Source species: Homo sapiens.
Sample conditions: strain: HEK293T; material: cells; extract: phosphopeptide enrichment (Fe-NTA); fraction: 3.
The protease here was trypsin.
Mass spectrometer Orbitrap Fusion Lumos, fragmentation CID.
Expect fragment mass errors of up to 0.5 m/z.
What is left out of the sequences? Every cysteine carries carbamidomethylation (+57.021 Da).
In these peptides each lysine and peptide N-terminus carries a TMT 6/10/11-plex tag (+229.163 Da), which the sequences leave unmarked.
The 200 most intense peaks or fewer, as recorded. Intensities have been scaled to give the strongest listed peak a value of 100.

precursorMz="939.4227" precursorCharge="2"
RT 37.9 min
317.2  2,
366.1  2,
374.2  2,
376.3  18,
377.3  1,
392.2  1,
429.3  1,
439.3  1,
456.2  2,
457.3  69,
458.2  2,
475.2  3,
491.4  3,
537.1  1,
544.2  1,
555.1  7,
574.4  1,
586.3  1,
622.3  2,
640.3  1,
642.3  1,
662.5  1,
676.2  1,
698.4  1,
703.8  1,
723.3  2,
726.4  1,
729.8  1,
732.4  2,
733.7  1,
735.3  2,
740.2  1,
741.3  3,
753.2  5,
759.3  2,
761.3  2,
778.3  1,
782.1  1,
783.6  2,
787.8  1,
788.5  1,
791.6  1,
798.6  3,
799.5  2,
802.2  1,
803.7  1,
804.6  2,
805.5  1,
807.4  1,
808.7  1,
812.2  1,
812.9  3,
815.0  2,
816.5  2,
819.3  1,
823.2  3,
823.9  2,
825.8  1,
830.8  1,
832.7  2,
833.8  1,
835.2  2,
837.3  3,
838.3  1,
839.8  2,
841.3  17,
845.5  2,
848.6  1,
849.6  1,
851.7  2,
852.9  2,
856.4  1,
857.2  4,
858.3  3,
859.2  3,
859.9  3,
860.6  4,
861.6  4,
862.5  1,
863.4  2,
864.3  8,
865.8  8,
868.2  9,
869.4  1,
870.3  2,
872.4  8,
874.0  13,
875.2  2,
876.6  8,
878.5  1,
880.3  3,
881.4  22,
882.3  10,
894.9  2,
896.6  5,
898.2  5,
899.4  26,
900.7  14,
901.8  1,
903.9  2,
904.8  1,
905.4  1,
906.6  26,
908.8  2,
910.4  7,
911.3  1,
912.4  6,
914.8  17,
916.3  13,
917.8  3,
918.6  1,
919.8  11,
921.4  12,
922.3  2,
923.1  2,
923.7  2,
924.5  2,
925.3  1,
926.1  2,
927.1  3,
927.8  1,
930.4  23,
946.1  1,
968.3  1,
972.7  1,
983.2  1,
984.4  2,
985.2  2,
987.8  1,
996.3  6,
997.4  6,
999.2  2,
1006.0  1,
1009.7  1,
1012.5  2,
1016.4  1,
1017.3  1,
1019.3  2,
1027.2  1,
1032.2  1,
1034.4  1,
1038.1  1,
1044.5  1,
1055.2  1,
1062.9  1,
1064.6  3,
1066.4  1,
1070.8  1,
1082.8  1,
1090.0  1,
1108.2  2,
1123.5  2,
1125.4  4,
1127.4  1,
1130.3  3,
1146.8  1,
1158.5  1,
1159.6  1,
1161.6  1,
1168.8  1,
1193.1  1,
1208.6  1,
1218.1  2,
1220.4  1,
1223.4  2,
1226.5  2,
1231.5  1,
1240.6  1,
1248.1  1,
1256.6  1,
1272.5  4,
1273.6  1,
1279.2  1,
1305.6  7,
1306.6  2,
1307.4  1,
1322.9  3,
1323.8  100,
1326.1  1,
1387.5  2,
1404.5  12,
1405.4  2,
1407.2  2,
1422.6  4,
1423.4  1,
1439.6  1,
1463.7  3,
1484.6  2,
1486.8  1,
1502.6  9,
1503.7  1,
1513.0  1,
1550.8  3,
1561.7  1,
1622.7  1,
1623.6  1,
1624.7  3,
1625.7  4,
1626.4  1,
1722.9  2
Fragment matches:
1323.8 → y9
457.3 → b3-H3PO4
930.4 → prec-H2O²⁺
881.4 → b6
376.3 → y1
1404.5 → b11-H3PO4
1502.6 → b11
864.3 → b6-NH3 or y5-H2O
1305.6 → y9-H2O
555.1 → b3
996.3 → b7
1463.7 → y11-H3PO4
491.4 → y2
1405.4 → b11-H3PO4 M+1
1226.5 → y8
732.4 → y11-H3PO4²⁺
1484.6 → b11-H2O
458.2 → b3-H3PO4 M+1
783.6 → b6-H3PO4
622.3 → y3
1306.6 → y9-H2O M+1
1503.7 → b11 M+1
377.3 → y1 M+1
What it could be:
1. SGT(ph)PTQDEMMDK (95%)
Chemical formula: C68[13C]8H127N16[15N]2O30PS2 | Monoisotopic mass: 1876.8354 Da | Mass error: -2.4 ppm | Explained intensity: 38% | Bond coverage: 7 of 11 | Protein match: Regulation of nuclear pre-mRNA domain-containing protein 2 (RPRD2, Q5VT52) | Species: Homo sapiens | Measured neutral mass: 1876.831 Da | Residues whose order the peaks leave open: S1-T3, T5-Q6, E8-M9